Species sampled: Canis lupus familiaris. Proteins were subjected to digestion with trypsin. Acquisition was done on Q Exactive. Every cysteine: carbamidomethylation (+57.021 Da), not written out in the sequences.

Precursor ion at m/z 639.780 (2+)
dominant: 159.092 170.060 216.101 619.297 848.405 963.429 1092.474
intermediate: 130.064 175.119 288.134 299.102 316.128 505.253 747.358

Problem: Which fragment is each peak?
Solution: 159.092 [W immonium] | 175.119 [y1] | 288.134 [a2] | 316.128 [b2] | 505.253 [y4] | 619.297 [y5] | 747.358 [y6] | 848.405 [y7] | 963.429 [y8] | 1092.474 [y9]

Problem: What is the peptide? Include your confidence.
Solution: WEDTQNGLCR
Reliability: 99%

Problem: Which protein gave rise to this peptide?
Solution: Polymeric immunoglobulin receptor (PIGR, A0A8C0NZ07), residues 386 to 395; it is shared, with other genes numbering 1.

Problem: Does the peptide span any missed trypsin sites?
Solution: Zero.

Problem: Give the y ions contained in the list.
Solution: y1, y4, y5, y6, y7, y8 and y9.

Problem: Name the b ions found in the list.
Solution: b2.